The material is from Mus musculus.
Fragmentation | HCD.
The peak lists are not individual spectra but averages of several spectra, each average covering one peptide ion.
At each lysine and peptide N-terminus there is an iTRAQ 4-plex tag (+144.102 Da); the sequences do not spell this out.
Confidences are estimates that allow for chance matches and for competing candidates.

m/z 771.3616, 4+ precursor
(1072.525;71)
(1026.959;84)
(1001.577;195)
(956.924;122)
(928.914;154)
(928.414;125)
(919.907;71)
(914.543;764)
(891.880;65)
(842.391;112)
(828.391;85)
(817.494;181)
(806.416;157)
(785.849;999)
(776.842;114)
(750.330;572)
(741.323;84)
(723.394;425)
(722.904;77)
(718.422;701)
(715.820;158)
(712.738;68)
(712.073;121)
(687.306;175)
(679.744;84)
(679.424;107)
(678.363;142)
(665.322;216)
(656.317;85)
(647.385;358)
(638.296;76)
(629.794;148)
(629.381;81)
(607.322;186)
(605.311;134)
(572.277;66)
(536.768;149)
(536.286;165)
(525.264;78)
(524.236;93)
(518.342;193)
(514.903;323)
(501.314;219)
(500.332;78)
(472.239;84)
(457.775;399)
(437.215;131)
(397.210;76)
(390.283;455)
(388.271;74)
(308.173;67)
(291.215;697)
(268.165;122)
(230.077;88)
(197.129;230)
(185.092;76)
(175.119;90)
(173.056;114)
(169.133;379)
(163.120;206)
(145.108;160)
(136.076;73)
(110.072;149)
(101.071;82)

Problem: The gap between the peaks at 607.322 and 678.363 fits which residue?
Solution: Observed 71.041, residue mass 71.037, matched to alanine (A).

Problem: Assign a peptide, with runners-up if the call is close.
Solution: YEVAAQHEADDGS[Phospho]ALGDGASPVAEQVK (0.99)

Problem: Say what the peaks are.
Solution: 101.07 (immonium Q); 110.07 (immonium H); 136.08 (immonium Y); 145.11 (whole tag); 169.13 (int PV-CO); 173.06 (int DG); 185.09 (int SP); 197.13 (int PV); 230.08 (int GDG); 268.17 (int PVA); 291.22 (y1); 308.17 (b1); 390.28 (y2); 397.21 (int PVAE); 437.22 (b2); 457.78 (y7++); 472.24 (b7++); 500.33 (y3-H2O); 501.31 (y3-NH3); 518.34 (y3); 525.26 (int PVAEQ); 536.29 (b3); 536.77 (b8++); 572.28 (b9++); 607.32 (b4); 629.38 (y4-H2O); 629.79 (b10++); 647.39 (y4); 678.36 (b5); 687.31 (b11++); 715.82 (b12++); 718.42 (y5); 750.33 (b13-H3PO4++); 785.85 (b14-H3PO4++); 806.42 (b6); 817.49 (y6); 842.39 (b15-H3PO4++); 914.54 (y7); 928.41 (b17-H3PO4++); 928.91 (b17-H3PO4++ 13C); 956.92 (b18-H3PO4++); 1001.58 (y8); 1072.53 (b8)

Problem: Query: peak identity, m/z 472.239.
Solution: The peak at m/z 472.239 is b7++: the first 7 residues (YEVAAQH), charge 2+.

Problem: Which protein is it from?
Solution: Y+L amino acid transporter 1 (Slc7a7, Q9Z1K8), residues 7 to 33.